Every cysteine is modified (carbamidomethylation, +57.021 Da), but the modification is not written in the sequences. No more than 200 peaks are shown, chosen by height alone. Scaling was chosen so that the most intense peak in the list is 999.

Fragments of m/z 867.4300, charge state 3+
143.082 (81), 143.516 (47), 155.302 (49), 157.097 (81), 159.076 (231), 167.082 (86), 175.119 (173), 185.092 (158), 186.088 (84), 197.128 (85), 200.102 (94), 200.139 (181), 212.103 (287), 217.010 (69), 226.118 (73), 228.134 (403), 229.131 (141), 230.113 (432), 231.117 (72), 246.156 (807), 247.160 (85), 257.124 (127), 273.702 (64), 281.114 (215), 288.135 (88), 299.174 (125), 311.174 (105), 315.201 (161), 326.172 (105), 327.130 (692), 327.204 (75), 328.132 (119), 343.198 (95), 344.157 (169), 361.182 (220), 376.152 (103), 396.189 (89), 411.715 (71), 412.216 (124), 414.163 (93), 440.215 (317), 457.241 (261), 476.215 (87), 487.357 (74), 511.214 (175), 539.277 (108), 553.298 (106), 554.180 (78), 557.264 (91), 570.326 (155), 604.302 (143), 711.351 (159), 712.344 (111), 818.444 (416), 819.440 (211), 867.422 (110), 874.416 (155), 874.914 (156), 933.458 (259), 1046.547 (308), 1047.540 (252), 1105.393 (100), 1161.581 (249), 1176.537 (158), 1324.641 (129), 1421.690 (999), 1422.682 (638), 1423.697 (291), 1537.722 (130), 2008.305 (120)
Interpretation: TGAINIVPSPNDPYDLDTIKDDAR (prob. 0.99)
Chemical formula: C112H178N30O41
Calculated mass: 2599.2766 Da
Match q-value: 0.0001
Protein match: Nucleoporin NUP188 (MMYC01_204302, A0A175W5M7)
Neutral mass: 2599.268 Da
Order taken from the database: T1-G2, V7-S9, P10-D12, T18-I19
Assigned peaks: 157.097 int. PS-CO, 159.076 b2, 167.082 int. PS-H2O, 175.119 y1, 185.092 int. PS, 197.128 int. VP, 200.139 int. IN-CO, 212.103 b3-H2O, 228.134 int. IN, 229.131 y2-NH3, 230.113 b3, 231.117 b3 M+1, 246.156 y2, 247.160 y2 M+1, 299.174 int. AIN, 315.201 a4, 327.130 int. PND, 327.204 int. NIV, 328.132 int. PND M+1, 343.198 b4, 344.157 y3-NH3, 361.182 y3, 376.152 int. DPY, 396.189 int. PSPN, 414.163 int. SPND, 440.215 b5-NH3, 457.241 b5, 476.215 y4, 511.214 int. PSPND, 553.298 b6-NH3, 570.326 b6, 604.302 y5, 711.351 y12^2+, 818.444 y7, 874.416 y15^2+, 874.914 y15^2+ M+1, 933.458 y8, 1046.547 y9, 1161.581 y10, 1324.641 y11, 1421.690 y12, 1422.682 y12 M+1, 1423.697 y12 M+2, 1537.722 b15-NH3

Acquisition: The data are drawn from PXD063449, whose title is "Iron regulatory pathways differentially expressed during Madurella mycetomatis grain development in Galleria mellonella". The sample is from Madurella mycetomatis. Experimental condition: strain: MM55; material: mycelia; treatment: iron limitation; time: 7 days; medium: iron-deplete yeast nitrogen base with glucose and glutamine, pH 6.5; extract: SDS lysate, FASP tryptic digest. Proteins were cut into peptides with trypsin. Mass spectrometer: Q Exactive. Fragmentation method: HCD.